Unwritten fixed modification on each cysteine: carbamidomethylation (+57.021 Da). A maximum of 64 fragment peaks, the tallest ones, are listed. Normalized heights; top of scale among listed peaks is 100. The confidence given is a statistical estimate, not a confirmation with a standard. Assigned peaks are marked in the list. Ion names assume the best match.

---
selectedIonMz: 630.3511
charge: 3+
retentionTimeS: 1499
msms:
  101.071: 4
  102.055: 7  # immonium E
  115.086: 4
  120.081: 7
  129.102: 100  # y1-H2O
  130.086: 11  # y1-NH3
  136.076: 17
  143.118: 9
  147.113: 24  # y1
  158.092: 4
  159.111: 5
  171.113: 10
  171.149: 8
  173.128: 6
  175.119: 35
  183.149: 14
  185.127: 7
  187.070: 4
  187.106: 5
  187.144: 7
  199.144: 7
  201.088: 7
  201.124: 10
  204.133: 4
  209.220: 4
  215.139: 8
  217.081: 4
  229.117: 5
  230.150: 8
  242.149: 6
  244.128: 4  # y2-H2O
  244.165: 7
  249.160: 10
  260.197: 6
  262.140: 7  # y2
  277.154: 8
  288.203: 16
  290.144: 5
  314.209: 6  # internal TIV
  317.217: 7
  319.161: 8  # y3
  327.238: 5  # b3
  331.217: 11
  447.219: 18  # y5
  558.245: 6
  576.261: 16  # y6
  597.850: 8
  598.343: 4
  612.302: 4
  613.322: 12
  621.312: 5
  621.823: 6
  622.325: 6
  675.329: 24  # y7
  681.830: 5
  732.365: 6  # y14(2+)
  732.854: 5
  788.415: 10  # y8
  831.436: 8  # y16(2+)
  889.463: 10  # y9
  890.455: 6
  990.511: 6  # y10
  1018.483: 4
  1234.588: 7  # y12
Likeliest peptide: KVVVTKDETTIVEGAGDK
Posterior probability: 0.90
PTMs: none; Monoisotopic mass: 1888.0153 Da; Mass error: +8.5 ppm; Bond coverage: 13 of 17; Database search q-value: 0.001; Neutral mass: 1888.031 Da; Order not shown by the fragments: K1-V2, T5-K6, D7-E8, G14-A15

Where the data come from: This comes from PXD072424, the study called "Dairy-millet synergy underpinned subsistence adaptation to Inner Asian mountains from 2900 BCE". Recorded for this sample: organism: Homo sapiens; material: dental calculus; extract: EDTA demineralization, FASP tryptic digest. The protease used was trypsin. The mass spectrometer was Q Exactive HF.